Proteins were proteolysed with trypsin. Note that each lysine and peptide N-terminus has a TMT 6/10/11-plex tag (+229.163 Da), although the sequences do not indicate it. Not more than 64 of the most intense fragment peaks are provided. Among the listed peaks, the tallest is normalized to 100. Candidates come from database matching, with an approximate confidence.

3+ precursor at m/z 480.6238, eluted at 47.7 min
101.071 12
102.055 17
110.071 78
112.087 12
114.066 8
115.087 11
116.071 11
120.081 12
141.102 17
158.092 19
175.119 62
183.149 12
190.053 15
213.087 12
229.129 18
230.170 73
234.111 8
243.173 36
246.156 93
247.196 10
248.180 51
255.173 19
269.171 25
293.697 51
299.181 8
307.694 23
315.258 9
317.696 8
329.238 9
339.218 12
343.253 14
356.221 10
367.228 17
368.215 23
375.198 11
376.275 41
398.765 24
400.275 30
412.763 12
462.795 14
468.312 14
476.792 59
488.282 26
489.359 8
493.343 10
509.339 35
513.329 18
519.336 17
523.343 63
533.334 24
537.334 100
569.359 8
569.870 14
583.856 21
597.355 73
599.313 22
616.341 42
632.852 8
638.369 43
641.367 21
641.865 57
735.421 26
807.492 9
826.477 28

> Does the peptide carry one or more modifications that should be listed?
No modifications to list.

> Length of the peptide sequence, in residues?
Residues: 10.

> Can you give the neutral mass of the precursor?
1438.850 Da, obtained as 3 × (m/z − 1.00728).

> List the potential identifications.
* VREPIQLEAR, 99%

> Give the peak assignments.
101.071 Imm-Q, 102.055 Imm-E, 112.087 Imm-R-NH3, 158.092 y1-NH3, 175.119 y1, 229.129 y2-NH3, 230.170 whole tag, 243.173 b2 2+, 246.156 y2, 299.181 b3-NH3 2+, 307.694 b3 2+, 329.238 b1, 356.221 b4 2+, 375.198 y3, 412.763 b5 2+, 468.312 b2-NH3, 476.792 b6 2+, 488.282 y4, 533.334 b7 2+, 597.355 b3-NH3, 599.313 y5-NH3, 616.341 y5, 807.492 b5-NH3, 826.477 y7

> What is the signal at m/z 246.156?
m/z 246.156 is labelled y2, which refers to the last 2 residues (AR), charge 1+.

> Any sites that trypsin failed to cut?
1 in total, after R2.

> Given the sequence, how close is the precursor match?
We calculate m/z 480.6226, so the error is +2.5 ppm.